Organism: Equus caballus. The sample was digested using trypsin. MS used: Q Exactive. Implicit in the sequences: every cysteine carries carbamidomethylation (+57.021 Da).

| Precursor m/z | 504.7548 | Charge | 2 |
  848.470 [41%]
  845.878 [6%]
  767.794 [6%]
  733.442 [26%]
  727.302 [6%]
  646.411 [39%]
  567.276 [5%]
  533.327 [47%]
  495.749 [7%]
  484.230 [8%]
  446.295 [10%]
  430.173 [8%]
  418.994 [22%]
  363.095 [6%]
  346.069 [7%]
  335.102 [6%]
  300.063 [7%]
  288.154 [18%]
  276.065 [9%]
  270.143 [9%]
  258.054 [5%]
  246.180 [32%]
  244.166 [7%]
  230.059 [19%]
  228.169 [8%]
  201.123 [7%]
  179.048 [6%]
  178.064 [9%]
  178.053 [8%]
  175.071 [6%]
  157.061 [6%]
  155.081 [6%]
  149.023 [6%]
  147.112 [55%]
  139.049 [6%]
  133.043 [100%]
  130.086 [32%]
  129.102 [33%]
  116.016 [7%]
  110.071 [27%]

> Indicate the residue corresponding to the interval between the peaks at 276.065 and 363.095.
The step is 87.030; serine (S) has residue mass 87.032 and matches it.

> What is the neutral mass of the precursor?
1007.495 Da, from (m/z − 1.00728) × 2.

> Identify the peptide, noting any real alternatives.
{"CN[+0.9840]SLSSLVK": "almost certain, 99%"}

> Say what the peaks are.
[(129.102, "y(1)-18"), (130.086, "y(1)-17"), (133.043, "a(1)"), (147.112, "y(1)"), (157.061, "int(SS-18)"), (175.071, "int(SS)"), (201.123, "int(SL)"), (228.169, "y(2)-18"), (246.180, "y(2)"), (258.054, "b(2)-18"), (270.143, "int(SLS-18)"), (276.065, "b(2)"), (288.154, "int(SLS)"), (335.102, "a(3)"), (346.069, "b(3)-17"), (363.095, "b(3)"), (446.295, "y(4)"), (495.749, "parent-18(2+)"), (533.327, "y(5)"), (646.411, "y(6)"), (733.442, "y(7)"), (848.470, "y(8)")]

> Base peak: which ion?
At m/z 133.043: a(1), corresponding to the first residue (C), charge 1+, minus CO.

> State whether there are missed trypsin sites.
No.